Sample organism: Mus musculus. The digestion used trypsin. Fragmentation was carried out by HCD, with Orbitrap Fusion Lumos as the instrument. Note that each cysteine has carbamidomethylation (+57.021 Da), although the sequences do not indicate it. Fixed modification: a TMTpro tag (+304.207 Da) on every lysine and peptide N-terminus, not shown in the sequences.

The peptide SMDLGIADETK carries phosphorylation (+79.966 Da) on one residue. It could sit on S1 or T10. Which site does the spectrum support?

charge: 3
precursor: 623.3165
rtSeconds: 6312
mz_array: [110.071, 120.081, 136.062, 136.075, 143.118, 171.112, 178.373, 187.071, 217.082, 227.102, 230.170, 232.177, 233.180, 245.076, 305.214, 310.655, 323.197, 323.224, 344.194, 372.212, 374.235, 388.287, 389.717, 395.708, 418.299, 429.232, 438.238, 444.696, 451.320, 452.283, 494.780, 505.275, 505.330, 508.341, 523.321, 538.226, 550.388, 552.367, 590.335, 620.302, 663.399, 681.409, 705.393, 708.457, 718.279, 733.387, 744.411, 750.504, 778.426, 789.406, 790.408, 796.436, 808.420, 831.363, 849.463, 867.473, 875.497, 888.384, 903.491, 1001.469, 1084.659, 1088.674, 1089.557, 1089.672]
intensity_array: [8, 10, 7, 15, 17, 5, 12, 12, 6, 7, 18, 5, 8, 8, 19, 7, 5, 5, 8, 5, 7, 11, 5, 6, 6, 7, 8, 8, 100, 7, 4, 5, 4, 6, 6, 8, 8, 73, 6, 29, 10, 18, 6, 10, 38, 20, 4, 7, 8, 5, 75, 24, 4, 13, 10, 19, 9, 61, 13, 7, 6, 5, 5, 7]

There is a fit between y2 at 552.367, b3 at 718.279 and b5 at 888.384 and S1, and none between y2 at 552.367, b3 at 718.279 and b5 at 888.384 and T10. S[Phospho]MDLGIADETK, modified at S1.

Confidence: 99%
Fragment assignments: 451.32 (y1); 552.37 (y2); 681.41 (y3); 796.44 (y4); 867.47 (y5); 718.28 (b3); 831.36 (b4); 888.38 (b5); 1001.47 (b6); 663.40 (y3-H2O); 778.43 (y4-H2O); 389.72 (y4-H2O²⁺); 849.46 (y5-H2O); 505.28 (b2-H3PO4); 620.30 (b3-H3PO4); 733.39 (b4-H3PO4); 790.41 (b5-H3PO4); 903.49 (b6-H3PO4); 1089.56 (b8-H3PO4); 143.12 (int LG-CO); 171.11 (int LG); 187.07 (int AD); 217.08 (int DE-CO); 245.08 (int DE); 305.21 (cleaved tag)